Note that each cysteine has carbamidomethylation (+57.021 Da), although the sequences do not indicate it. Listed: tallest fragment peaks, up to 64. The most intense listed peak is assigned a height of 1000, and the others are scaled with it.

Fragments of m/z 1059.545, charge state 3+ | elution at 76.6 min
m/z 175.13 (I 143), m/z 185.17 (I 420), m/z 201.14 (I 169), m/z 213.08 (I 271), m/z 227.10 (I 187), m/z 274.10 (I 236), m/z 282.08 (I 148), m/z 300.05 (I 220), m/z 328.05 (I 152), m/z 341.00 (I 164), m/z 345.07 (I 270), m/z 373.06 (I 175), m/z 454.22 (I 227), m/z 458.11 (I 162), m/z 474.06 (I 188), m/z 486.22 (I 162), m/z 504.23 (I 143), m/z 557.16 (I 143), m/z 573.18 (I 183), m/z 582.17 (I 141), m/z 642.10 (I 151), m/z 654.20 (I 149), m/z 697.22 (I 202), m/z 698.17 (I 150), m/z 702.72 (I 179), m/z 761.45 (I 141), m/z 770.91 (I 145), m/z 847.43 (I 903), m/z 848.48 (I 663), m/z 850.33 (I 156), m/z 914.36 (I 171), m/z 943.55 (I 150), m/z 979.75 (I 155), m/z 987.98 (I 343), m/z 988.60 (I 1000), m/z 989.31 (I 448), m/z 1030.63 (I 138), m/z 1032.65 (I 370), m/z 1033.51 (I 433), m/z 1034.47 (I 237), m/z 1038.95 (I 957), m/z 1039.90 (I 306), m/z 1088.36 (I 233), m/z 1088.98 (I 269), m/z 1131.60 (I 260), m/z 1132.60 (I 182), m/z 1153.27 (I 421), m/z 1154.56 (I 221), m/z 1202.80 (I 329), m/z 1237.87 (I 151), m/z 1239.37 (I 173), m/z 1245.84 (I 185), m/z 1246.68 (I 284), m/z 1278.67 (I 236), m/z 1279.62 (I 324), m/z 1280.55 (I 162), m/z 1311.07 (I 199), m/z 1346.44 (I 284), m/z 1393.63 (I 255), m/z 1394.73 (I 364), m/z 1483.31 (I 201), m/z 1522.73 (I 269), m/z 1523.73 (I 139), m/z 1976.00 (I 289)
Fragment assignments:
175.13	y1
504.23	y4
847.43	y7
1032.65	y9
1131.60	y10
1278.67	y11
1393.63	y12
1522.73	y13
1976.00	y17
988.60	y17++
1038.95	y18++
1088.98	y19++
1153.27	y20++
1202.80	y21++
1311.07	y23++
1346.44	y24++
213.08	b2
300.05	b3
486.22	b5
557.16	b6
282.08	b3-H2O
185.17	a2
1132.60	y10 13C
1523.73	y13 13C
Potential peptides:
1. IVSGEAESVEVTPENLQ[Deamidated]DFVGKPVFTVER (confidence 55%)
2. IVSGEAESVEVTPEN[Deamidated]LQDFVGKPVFTVER (confidence 20%)
Same sequence; the site is what is uncertain.
Precursor neutral mass: 3175.613 Da

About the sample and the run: Sample source (organism): Homo sapiens. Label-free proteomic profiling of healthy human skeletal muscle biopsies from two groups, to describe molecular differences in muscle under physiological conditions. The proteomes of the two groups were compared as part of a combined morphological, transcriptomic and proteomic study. Sample details: material: skeletal muscle biopsy; clinical group: healthy (no neuromuscular disorder); extract: whole tissue protein lysate, tryptic digest. The proteins underwent trypsin digestion. How were the spectra acquired? On Orbitrap Fusion Lumos, using HCD. The fragment scans are low resolution (about ±0.5 m/z).